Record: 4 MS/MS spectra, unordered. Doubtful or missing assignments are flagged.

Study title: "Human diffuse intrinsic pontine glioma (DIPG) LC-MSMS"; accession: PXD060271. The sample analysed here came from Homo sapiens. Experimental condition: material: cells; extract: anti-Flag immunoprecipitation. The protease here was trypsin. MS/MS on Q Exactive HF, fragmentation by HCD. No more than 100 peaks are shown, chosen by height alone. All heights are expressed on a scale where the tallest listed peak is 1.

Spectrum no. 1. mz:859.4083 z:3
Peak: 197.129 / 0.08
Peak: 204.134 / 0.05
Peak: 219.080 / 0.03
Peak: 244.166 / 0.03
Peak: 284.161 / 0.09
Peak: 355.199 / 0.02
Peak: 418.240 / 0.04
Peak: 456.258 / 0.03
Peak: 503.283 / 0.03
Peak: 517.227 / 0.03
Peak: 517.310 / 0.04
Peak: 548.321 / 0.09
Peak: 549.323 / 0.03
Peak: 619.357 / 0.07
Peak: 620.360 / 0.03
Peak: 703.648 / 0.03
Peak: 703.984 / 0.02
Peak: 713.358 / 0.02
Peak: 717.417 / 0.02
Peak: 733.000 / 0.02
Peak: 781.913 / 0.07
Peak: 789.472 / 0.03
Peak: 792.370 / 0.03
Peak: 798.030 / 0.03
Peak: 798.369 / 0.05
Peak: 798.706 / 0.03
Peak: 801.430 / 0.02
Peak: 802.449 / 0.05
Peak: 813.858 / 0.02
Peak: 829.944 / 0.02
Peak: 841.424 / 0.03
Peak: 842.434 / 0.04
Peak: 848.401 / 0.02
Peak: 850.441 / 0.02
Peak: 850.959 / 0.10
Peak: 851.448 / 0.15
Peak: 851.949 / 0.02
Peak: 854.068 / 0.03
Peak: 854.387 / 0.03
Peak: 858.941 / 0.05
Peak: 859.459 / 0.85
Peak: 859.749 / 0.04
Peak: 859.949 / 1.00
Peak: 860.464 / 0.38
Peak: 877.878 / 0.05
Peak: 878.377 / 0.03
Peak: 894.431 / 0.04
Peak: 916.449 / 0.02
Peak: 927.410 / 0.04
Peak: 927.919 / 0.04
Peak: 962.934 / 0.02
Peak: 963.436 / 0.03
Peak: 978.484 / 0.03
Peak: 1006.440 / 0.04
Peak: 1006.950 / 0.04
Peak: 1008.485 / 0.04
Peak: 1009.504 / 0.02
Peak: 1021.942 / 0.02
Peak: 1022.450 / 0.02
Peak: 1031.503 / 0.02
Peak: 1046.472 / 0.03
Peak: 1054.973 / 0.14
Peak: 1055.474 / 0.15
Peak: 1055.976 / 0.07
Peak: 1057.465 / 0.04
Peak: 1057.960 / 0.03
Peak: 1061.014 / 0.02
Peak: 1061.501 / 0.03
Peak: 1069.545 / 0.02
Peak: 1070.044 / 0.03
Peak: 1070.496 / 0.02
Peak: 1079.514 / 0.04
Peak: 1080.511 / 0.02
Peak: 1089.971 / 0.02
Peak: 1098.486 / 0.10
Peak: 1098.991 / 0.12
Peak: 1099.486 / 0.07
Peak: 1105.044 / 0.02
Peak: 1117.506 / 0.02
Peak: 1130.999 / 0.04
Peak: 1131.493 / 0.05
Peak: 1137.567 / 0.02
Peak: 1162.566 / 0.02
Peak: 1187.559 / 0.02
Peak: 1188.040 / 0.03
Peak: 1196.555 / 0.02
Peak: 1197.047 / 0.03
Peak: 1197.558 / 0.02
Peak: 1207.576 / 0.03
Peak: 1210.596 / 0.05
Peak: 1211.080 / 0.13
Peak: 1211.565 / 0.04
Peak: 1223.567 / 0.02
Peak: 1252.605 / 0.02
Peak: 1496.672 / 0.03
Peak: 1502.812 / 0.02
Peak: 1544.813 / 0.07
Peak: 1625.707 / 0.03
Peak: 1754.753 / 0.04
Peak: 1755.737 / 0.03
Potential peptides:
1) AIPVSPSAVEEDEDED[Dehydrated]GHTVVATAR | 45%
2) AIPVSPSAVEEDEDE[Dehydrated]DGHTVVATAR | 35%
3) AIPVSPSAVEEDED[Dehydrated]EDGHTVVATAR | 10%
Positional isomers that this scan does not fully resolve.
Peak labels, taking the likeliest candidate:
284.161 → internal PVS
355.199 → internal PSAV
418.240 → y_4
456.258 → y_9++
517.310 → y_5
717.417 → y_7
877.878 → y_16++
878.377 → y_16++ M+1
927.410 → y_17++
927.919 → y_17++ M+1
962.934 → y_18++
963.436 → y_18++ M+1
1006.440 → y_19++
1006.950 → y_19++ M+1
1046.472 → y_20-NH3++
1054.973 → y_20++
1055.474 → y_20++ M+1
1055.976 → y_20++ M+2
1089.971 → y_21-NH3++
1098.486 → y_21++
1098.991 → y_21++ M+1
1099.486 → y_21++ M+2
1137.567 → y_11
1187.559 → y_23-H2O++
1188.040 → y_23-NH3++
1196.555 → y_23++
1197.047 → y_23++ M+1
1197.558 → y_23++ M+2
1252.605 → y_12
1496.672 → y_14
1625.707 → y_15
1754.753 → y_16

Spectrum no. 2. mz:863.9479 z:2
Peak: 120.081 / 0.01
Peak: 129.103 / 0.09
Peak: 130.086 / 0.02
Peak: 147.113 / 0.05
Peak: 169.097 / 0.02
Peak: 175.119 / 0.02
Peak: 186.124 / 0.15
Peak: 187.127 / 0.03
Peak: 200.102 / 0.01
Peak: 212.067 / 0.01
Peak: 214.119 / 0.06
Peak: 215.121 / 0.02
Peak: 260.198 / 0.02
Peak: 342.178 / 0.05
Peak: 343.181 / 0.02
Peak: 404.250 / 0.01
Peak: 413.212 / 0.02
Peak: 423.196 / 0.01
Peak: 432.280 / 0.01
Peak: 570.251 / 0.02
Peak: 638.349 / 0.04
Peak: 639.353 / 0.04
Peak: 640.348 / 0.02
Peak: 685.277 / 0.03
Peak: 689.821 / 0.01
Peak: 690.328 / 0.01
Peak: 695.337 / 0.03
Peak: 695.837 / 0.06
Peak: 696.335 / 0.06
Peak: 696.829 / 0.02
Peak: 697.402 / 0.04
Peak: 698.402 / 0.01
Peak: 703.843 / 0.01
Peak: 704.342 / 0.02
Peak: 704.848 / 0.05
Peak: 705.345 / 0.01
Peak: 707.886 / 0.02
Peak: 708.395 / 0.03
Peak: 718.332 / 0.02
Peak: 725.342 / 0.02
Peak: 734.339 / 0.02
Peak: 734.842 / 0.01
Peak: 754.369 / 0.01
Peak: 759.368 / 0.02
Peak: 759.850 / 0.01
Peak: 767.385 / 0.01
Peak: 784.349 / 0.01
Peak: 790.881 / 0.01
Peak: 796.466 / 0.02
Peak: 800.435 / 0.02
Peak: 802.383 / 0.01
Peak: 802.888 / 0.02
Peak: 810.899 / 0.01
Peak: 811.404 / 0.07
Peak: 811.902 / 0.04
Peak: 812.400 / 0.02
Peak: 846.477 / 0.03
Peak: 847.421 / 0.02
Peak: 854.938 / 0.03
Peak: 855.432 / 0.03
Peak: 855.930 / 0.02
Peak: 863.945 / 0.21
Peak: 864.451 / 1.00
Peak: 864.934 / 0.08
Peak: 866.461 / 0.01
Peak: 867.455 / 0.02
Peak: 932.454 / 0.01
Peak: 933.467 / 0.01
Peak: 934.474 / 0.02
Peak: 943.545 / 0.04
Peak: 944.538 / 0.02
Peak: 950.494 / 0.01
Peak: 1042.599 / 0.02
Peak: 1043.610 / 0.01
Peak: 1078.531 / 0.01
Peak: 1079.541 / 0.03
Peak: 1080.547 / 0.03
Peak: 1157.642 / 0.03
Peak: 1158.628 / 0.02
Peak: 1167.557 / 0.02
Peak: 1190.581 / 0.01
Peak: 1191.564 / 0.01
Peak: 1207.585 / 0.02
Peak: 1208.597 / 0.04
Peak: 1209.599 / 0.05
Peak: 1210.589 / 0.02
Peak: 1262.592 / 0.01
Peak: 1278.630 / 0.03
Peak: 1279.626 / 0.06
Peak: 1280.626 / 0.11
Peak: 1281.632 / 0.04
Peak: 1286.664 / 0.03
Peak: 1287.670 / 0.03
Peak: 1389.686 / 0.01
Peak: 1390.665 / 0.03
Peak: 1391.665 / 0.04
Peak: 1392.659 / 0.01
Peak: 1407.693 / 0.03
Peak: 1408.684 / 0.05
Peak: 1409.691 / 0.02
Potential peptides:
1) ND[Dehydrated]TKEDVFVHQTAIK | 80%
2) NDT[Dehydrated]KEDVFVHQTAIK | 10%
Positional isomers that this scan does not fully resolve.
Peak labels, taking the likeliest candidate:
120.081 → imm(F)
129.103 → y_1-H2O
130.086 → y_1-NH3
147.113 → y_1
212.067 → b_2
260.198 → y_2
423.196 → b_4-H2O
432.280 → y_4
570.251 → b_5
685.277 → b_6
689.821 → b_12-H2O++
690.328 → b_12-NH3++
697.402 → y_6
698.402 → y_6 M+1
707.886 → y_12++
725.342 → b_13-H2O++
734.339 → b_13++
734.842 → b_13++ M+1
784.349 → b_7
790.881 → b_14++
796.466 → y_7
854.938 → p-H2O++
855.432 → p-H2O++ M+1
855.930 → p-H2O++ M+2
863.945 → p++
943.545 → y_8
1042.599 → y_9
1043.610 → y_9 M+1
1157.642 → y_10
1167.557 → b_10
1286.664 → y_11
1287.670 → y_11 M+1

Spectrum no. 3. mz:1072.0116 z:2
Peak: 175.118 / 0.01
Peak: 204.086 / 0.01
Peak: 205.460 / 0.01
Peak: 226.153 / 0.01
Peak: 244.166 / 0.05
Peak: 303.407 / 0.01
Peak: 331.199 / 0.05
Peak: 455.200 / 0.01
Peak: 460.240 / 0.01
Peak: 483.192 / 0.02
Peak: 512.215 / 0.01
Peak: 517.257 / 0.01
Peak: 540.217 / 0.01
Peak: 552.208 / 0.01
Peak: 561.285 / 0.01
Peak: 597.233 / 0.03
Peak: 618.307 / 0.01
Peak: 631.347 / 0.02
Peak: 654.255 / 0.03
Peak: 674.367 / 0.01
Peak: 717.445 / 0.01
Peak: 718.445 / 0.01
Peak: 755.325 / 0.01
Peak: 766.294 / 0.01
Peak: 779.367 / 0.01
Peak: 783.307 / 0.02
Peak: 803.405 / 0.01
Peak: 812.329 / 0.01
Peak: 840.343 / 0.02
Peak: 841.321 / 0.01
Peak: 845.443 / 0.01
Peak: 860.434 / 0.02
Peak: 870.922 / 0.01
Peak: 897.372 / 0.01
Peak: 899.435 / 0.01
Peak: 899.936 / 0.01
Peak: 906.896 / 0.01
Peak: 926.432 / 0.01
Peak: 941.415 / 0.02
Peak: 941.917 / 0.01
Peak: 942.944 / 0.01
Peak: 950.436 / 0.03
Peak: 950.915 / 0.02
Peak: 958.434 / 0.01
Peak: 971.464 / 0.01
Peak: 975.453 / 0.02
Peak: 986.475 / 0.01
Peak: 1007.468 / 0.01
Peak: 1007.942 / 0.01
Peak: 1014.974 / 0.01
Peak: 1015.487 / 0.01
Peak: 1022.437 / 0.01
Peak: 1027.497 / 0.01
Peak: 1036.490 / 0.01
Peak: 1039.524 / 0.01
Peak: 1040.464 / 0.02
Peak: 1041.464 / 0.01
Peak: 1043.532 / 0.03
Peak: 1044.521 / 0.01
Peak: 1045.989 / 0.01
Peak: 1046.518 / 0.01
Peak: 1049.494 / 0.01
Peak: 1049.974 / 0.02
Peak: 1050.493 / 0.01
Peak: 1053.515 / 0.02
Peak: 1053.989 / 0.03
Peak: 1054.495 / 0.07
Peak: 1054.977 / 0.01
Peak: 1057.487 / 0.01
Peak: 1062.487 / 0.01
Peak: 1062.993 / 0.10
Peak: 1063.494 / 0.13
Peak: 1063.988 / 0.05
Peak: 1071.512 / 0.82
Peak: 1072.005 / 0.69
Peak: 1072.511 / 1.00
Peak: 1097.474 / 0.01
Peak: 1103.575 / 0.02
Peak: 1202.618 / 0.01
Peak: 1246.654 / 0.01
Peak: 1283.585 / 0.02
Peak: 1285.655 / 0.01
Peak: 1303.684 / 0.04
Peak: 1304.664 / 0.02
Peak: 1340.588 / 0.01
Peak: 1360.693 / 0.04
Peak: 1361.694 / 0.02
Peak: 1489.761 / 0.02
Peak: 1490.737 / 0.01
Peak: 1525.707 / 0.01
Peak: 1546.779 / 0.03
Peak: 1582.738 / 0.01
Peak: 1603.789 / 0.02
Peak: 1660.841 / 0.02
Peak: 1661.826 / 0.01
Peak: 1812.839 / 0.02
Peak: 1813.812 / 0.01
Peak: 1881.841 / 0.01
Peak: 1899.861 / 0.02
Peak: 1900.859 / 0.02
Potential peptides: none found

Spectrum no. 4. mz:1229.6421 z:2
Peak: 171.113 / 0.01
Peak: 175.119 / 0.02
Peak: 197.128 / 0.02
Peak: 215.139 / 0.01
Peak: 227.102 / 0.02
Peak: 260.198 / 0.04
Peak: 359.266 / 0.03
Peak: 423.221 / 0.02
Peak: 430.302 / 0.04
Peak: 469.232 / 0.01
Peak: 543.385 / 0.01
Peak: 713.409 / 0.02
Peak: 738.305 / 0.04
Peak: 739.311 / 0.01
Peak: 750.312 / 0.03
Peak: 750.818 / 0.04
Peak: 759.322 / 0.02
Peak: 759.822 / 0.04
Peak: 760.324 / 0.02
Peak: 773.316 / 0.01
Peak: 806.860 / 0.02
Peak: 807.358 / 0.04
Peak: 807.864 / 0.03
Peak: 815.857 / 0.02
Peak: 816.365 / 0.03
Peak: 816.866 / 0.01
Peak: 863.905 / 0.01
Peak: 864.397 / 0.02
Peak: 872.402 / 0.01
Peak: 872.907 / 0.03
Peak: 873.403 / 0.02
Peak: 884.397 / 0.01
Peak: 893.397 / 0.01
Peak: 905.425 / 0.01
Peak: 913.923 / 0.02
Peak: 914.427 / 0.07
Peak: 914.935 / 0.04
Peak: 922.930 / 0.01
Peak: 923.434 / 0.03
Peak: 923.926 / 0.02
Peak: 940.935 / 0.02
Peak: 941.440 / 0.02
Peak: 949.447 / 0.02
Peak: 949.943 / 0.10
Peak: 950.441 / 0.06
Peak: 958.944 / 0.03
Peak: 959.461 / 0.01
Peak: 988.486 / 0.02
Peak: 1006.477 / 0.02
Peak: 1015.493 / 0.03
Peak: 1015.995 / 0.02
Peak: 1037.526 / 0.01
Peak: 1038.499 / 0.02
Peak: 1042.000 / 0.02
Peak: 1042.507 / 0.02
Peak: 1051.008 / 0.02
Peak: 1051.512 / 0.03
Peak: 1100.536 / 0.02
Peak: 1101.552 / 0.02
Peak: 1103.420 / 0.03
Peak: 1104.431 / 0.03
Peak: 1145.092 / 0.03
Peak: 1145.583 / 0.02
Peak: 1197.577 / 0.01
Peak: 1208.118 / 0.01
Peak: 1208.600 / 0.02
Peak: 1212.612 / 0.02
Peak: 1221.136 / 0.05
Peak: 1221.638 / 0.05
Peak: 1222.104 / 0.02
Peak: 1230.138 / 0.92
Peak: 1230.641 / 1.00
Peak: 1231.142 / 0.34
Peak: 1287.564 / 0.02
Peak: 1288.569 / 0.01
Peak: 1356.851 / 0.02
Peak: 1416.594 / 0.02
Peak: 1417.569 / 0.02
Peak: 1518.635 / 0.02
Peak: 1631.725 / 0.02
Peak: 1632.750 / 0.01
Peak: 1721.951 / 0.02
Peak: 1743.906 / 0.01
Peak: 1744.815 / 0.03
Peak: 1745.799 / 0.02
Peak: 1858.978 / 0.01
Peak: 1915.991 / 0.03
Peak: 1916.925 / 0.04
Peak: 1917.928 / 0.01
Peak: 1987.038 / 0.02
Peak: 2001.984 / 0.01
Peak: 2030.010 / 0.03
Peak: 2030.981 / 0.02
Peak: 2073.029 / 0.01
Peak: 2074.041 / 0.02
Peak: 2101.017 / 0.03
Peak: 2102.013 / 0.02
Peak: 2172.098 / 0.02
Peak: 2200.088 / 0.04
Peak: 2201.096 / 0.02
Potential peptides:
1) AVSGASAGDYSDAIETLLTAIAVIK + a sodium ion in place of a proton (+21.982 Da) (site open) | 90%
Peak labels:
171.113 → b_2
260.198 → y_2
359.266 → y_3
430.302 → y_4
543.385 → y_5
738.305 → b_9
739.311 → b_9 M+1
1103.420 → b_12
1104.431 → b_12 M+1
1221.136 → p-NH3++
1221.638 → p-NH3++ M+1
1287.564 → b_14
1288.569 → b_14 M+1
1416.594 → b_15